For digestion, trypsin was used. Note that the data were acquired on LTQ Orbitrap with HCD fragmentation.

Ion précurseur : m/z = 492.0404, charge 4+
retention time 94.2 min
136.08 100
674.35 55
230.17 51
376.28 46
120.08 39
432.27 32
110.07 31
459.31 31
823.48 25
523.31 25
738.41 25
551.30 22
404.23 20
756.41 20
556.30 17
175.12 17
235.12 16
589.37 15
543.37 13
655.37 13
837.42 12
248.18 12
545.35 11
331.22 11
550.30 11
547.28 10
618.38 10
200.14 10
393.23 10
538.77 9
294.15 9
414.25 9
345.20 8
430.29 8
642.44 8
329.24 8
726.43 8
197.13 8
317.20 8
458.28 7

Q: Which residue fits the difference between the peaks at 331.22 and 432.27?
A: The interval measures 101.05 and matches threonine (T), residue mass 101.05.

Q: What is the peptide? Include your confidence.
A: {"[TMT6plex]-TTIENIQLPHTLLSR": "99%"}

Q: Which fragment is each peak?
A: 110.07 -> imm(H) | 175.12 -> y1 | 230.17 -> cleaved tag | 331.22 -> b1 | 414.25 -> b2-H2O | 432.27 -> b2 | 545.35 -> b3 | 589.37 -> y5 | 726.43 -> y6 | 823.48 -> y7

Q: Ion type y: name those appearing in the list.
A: y1, y5, y6 and y7.

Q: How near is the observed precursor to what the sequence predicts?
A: theoretical_mz=492.0387; error=+3.4 ppm.

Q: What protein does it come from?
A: DNA replication licensing factor MCM4 (MCM4, P33991), residues 629 to 643.

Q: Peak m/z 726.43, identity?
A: The signal at m/z 726.43 corresponds to y6, namely the last 6 residues (HTLLSR), charge 1+.